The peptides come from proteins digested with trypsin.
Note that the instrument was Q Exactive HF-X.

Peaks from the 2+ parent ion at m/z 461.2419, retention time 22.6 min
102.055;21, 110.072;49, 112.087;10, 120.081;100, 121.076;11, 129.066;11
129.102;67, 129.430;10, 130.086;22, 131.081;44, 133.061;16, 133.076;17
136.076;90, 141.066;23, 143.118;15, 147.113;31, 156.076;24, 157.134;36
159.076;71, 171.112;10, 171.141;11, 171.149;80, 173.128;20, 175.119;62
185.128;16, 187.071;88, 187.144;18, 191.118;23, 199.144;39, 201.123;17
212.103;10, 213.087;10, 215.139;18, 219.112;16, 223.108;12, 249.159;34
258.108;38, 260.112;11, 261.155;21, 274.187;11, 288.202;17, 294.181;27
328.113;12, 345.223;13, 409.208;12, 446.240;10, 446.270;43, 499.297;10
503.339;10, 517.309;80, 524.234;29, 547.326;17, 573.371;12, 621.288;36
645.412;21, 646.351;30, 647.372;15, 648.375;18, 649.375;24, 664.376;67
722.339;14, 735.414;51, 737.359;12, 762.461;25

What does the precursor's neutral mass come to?
920.469 Da, which is the difference m/z − 1.00728 multiplied by 2.

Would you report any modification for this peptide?
The answer is no.

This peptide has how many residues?
A total of 9 residues.

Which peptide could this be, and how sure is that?
#1 GEAFATAVR: 99%

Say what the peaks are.
120.08 is imm. F, 187.07 is b2, 517.31 is y5, 159.08 is a2, 664.38 is y6, 175.12 is y1, 735.41 is y7, 446.27 is y4, 258.11 is b3, 102.06 is imm. E, 345.22 is y3, 274.19 is y2, 112.09 is imm. R-17, 499.30 is y5-18

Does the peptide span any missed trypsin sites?
No missed sites.

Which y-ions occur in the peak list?
y1, y2, y3, y4, y5, y6 and y7.